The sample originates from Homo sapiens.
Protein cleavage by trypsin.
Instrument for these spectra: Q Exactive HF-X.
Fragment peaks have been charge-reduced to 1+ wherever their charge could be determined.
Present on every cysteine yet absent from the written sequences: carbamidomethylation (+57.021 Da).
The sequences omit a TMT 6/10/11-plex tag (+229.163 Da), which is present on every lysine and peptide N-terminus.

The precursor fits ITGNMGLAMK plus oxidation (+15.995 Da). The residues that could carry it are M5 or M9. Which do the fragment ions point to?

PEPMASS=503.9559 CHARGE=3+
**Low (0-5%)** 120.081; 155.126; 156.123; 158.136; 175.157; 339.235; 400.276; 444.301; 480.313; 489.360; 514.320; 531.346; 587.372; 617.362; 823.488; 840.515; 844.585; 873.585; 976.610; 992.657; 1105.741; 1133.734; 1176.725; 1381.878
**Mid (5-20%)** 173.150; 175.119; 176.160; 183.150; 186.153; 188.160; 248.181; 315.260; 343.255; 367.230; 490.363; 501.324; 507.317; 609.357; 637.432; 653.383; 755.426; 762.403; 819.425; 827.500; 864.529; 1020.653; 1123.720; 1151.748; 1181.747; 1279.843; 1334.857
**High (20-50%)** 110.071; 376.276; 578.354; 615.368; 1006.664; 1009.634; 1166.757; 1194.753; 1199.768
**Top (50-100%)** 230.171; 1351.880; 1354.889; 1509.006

It is on M5, making the peptide ITGNM(+15.99)GLAMK. The signal assigned to y2 at 507.317, y3 at 578.354 and b5 at 762.403 is compatible with M5 and not with M9.

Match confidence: 0.99
Ion assignments: intact tag (230.171) | a1 (315.260) | b1 (343.255) | y1 (376.276) | b2 (444.301) | b3 (501.324) | y2 (507.317) | y3 (578.354) | a4 (587.372) | b4 (615.368) | b6-CH4SO (755.426) | b5 (762.403) | b6 (819.425)